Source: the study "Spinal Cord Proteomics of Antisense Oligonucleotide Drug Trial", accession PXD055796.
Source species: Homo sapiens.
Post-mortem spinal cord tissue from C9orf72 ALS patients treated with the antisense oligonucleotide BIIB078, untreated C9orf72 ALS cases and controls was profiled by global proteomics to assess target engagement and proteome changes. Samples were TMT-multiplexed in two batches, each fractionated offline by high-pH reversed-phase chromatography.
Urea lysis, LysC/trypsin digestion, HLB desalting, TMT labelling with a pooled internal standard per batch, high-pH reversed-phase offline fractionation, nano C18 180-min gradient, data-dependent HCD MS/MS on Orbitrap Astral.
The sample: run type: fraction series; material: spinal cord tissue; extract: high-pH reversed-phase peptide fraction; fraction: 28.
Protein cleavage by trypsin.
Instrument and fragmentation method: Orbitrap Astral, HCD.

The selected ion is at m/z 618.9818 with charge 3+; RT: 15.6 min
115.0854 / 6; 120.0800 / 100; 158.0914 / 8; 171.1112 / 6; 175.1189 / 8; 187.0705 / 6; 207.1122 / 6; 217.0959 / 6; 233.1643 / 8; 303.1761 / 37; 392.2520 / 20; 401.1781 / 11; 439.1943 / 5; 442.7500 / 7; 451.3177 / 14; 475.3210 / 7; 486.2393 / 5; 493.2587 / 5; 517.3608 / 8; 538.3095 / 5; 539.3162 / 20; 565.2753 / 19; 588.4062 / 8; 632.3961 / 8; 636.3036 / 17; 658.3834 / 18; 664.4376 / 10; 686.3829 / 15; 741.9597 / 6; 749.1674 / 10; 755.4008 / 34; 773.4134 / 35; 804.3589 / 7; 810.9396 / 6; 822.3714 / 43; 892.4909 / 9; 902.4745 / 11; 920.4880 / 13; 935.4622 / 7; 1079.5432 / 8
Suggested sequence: [+304.2071]-SFFSFLGEAFDGAR (0.99)
Modifications: a TMTpro tag on the N-terminus
Molecular formula: C81[13C]7H124N18[15N]2O24
Monoisotopic mass: 1853.9273 Da
Mass error: -2.0 ppm
Explained intensity: 76%
Bond coverage: 10 of 13
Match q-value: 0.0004
Observed mass: 1853.924 Da
Residues the ladder does not order: G7-E8, F10-D11, G12-A13
Marked peaks:
175.1189,y1 +R
303.1761,y3 +GA
565.2753,y5 +FD
636.3036,y6 +A
822.3714,y8 +GE
935.4622,y9 +L
392.2520,b1 +[+304.2071]-S
539.3162,b2 +F
686.3829,b3 +F
773.4134,b4 +S
920.4880,b5 +F
158.0914,y1-NH3
401.1781,y4-NH3
804.3589,y8-H2O
755.4008,b4-H2O
902.4745,b5-H2O
658.3834,a3
892.4909,a5
171.1112,internal-LG
187.0705,internal-GE
120.0800,Imm-F